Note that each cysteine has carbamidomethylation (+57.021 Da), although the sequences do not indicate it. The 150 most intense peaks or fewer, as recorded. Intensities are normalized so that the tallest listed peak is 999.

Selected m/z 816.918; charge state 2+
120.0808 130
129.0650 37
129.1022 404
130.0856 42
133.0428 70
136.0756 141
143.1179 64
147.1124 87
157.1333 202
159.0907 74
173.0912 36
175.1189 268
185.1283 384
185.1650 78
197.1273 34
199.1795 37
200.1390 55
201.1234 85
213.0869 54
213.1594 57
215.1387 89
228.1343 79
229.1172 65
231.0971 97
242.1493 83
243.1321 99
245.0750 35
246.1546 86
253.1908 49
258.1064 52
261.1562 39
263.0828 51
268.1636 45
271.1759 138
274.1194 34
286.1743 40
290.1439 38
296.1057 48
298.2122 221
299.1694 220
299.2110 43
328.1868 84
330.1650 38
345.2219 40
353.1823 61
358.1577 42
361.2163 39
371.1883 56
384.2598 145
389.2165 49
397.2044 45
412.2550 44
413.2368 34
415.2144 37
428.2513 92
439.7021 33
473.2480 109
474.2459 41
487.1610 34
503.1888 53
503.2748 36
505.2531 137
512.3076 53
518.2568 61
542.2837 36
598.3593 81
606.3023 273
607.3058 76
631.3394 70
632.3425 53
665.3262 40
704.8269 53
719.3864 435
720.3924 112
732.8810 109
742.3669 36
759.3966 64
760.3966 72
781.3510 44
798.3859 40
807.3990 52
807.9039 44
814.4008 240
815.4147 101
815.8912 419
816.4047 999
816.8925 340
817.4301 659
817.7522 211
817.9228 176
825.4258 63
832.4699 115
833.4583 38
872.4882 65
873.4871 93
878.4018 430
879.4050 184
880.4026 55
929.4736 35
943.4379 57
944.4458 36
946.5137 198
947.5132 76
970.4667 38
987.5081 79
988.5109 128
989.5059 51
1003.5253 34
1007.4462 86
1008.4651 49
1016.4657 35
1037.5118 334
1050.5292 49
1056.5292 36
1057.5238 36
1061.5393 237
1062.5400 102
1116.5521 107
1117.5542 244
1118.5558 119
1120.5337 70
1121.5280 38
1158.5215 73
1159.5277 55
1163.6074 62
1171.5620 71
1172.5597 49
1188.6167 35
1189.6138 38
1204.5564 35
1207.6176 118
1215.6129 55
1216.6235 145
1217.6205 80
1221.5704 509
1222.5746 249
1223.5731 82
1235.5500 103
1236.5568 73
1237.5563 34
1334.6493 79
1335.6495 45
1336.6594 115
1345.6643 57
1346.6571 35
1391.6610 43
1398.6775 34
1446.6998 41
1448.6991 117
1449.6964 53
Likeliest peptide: LAGGICDNILTCVAR
Estimated confidence: 0.90
Close rivals: none in contention
Modifications: only the fixed ones; Elemental formula: C67H117N21O22S2; Theoretical neutral mass: 1631.8123 Da; Backbone bonds with an ion: 13 of 14; Neutral mass: 1631.821 Da; Stretches of unproven order: L1-A2
Identified fragments: 175.1189: y1+, 246.1546: y2+, 345.2219: y3+, 505.2531: y4+, 606.3023: y5+, 719.3864: y6+, 832.4699: y7+, 946.5137: y8+, 1061.5393: y9+, 1221.5704: y10+, 1334.6493: y11+, 1448.6991: y13+, 185.1283: b2+, 242.1493: b3+, 299.1694: b4+, 412.2550: b5+, 157.1333: a2+, 271.1759: a4+, 384.2598: a5+, 228.1343: int. GGI, 503.1888: int. ICDN, 133.0428: immonium C(cam), 607.3058: y5+ M+1, 720.3924: y6+ M+1, 947.5132: y8+ M+1, 1062.5400: y9+ M+1, 1222.5746: y10+ M+1, 1223.5731: y10+ M+2, 1335.6495: y11+ M+1, 1449.6964: y13+ M+1
Looks chimeric with: LATEVEDLQLEVDR (2+), giving 286.1743: b3+, 290.1439: y2+, 389.2165: y3+, 518.2568: y4+, 631.3394: y5+, 759.3966: y6+, 872.4882: y7+, 987.5081: y8+, 1116.5521: y9+, 1215.6129: y10+

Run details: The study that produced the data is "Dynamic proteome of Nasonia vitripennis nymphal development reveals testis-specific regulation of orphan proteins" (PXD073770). Sampled organism(s): Nasonia vitripennis. enzyme=trypsin. Spectra were acquired on Q Exactive HF.